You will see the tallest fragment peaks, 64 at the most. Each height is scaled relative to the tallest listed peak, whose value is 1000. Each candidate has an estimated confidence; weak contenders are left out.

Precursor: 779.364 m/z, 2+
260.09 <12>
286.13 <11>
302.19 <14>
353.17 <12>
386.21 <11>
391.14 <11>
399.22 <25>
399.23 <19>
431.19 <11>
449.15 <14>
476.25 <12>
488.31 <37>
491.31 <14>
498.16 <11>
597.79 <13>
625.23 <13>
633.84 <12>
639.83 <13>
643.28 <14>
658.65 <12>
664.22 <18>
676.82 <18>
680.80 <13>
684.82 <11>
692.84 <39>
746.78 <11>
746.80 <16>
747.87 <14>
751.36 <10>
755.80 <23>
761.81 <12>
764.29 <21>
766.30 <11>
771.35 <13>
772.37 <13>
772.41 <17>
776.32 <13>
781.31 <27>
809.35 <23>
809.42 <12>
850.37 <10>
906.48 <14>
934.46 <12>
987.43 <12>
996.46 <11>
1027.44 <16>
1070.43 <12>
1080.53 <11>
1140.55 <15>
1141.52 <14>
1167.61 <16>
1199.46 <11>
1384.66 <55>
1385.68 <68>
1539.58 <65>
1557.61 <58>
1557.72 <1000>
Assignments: {"b3": 260.09, "y4": 488.31, "y11-NH3++": 684.82, "b9": 1070.43, "y9": 1167.61, "b10": 1199.46, "y11": 1385.68, "prec": 1557.72}
ID: GDSMSWYKDELVK (confidence 90%)
Modified residues: none
Share of listed intensity explained: 58%
Bonds covered: 5 of 12
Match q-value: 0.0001

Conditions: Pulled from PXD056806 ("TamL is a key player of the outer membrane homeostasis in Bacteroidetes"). Species sampled: Flavobacterium johnsoniae. Conditions of this sample: medium: CYE medium. The proteins underwent trypsin digestion. Spectra from timsTOF Pro.